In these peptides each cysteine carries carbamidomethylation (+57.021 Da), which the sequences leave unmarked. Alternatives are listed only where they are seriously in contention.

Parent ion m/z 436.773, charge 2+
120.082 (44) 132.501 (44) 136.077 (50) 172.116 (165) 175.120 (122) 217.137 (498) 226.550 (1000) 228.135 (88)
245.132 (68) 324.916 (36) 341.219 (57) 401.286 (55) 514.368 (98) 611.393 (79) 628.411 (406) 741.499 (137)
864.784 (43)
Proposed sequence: MLNLIIR 0.75; alternatively MINLIIR 0.25
These differ only by I and L, which have the same mass.
Ions assigned (best match): 175.120 [y1]; 401.286 [y3]; 514.368 [y4]; 628.411 [y5]; 741.499 [y6]; 245.132 [b2]; 611.393 [y5-NH3]; 217.137 [a2]; 228.135 [LN internal]; 341.219 [LNL internal]

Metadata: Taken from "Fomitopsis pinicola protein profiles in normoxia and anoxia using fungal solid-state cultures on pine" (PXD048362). Sample species: Fomitopsis pinicola. The peptides come from proteins digested with trypsin. What were the spectra measured on? Orbitrap Exploris 480.